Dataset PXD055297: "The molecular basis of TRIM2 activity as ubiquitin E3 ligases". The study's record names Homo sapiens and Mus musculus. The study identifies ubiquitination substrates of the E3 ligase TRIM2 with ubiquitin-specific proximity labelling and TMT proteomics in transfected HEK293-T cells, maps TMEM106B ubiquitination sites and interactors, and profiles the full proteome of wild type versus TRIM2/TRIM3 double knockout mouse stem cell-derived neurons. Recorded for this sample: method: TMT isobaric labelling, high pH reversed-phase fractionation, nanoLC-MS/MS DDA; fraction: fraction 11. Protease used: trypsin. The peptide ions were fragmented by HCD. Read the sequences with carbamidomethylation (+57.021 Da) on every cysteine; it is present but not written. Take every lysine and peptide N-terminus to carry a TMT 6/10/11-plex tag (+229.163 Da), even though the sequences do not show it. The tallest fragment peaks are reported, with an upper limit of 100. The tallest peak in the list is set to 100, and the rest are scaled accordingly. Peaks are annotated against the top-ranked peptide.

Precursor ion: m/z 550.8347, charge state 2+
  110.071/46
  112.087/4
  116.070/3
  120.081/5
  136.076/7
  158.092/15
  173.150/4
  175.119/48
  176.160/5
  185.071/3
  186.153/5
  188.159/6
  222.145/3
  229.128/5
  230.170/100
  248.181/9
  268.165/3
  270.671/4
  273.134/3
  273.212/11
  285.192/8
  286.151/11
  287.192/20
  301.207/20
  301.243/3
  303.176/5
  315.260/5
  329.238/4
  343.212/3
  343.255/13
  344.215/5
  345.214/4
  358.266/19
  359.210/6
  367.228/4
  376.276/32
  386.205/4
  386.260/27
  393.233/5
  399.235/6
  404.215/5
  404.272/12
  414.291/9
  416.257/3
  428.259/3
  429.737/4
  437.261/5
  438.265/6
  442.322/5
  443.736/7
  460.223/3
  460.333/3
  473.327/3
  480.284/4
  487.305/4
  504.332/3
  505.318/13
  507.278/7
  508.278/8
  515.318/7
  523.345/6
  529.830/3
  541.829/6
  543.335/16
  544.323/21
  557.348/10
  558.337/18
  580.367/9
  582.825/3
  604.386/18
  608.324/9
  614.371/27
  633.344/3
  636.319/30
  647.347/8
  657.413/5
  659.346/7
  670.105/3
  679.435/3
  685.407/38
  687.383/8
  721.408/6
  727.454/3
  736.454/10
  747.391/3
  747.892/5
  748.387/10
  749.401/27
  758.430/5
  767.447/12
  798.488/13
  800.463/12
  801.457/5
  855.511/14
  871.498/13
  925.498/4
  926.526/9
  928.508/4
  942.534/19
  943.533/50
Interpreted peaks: 112.087 is imm. R-17; 158.092 is y1-17; 175.119 is y1; 229.128 is y2-17; 230.170 is whole tag; 273.212 is a1; 286.151 is y3-17; 301.207 is b1; 303.176 is y3; 399.235 is y4-17; 414.291 is b2; 416.257 is y4; 487.305 is y5; 541.829 is prec-18(2+); 543.335 is b3; 558.337 is y6; 614.371 is b4; 657.413 is a5; 685.407 is b5; 687.383 is y7; 798.488 is b6; 800.463 is y8; 855.511 is b7
Putative IDs:
1) AIEAALGAR, near certain, 99%
Theoretical neutral mass: 1099.6552 Da
Bond coverage: 8 of 8
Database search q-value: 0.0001
Neutral mass: 1099.655 Da